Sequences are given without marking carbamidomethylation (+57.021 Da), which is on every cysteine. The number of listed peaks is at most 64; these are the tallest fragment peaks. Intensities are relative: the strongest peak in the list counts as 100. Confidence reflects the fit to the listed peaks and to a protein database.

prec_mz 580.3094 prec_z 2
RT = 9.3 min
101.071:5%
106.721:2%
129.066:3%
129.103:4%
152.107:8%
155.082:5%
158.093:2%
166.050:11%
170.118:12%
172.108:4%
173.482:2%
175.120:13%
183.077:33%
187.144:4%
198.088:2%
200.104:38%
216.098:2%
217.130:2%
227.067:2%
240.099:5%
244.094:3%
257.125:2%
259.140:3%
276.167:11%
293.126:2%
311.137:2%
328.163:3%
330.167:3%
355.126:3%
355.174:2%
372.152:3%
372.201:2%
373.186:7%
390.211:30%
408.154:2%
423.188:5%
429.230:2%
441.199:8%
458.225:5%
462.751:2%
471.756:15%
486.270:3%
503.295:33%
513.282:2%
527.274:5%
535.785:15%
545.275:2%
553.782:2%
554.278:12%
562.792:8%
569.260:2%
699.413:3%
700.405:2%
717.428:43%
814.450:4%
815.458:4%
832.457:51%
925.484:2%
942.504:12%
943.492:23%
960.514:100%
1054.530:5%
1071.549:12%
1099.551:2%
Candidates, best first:
- AQQDK[+86.0368]LNTR (confidence 0.90)
Mods: hydroxyisobutyrylation on K5 | Calculated mass: 1158.5993 Da | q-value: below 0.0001 | Protein: Spectrin beta chain, non-erythrocytic 1 (Sptbn1, Q62261)
Annotated peaks:
- immonium Q, 101.071
- y1-NH3+, 158.093
- a2+, 172.108
- y1+, 175.120
- b2-NH3+, 183.077
- int NT-H2O, 198.088
- b2+, 200.104
- int NT, 216.098
- int QD, 244.094
- int QQ, 257.125
- y2-NH3+, 259.140
- y2+, 276.167
- b3-NH3+, 311.137
- b3+, 328.163
- int DK[+86.0368], 330.167
- int QQD, 372.152
- y3-H2O+, 372.201
- y3-NH3+, 373.186
- y3+, 390.211
- int QDK[+86.0368], 458.225
- y7-H2O++, 471.756
- y4-NH3+, 486.270
- y4+, 503.295
- y8-H2O++, 535.785
- y5-H2O+, 699.413
- y5-NH3+, 700.405
- y5+, 717.428
- y6-H2O+, 814.450
- y6-H2O+ 13C, 815.458
- y6+, 832.457
- y7-H2O+, 942.504
- y7-NH3+, 943.492
- y7+, 960.514
- y8-NH3+, 1071.549

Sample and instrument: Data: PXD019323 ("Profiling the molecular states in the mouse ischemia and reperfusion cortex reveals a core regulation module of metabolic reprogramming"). Sample source (organism): Mus musculus. Proteins were digested with trypsin. Instrument and fragmentation method: Q Exactive Plus, HCD.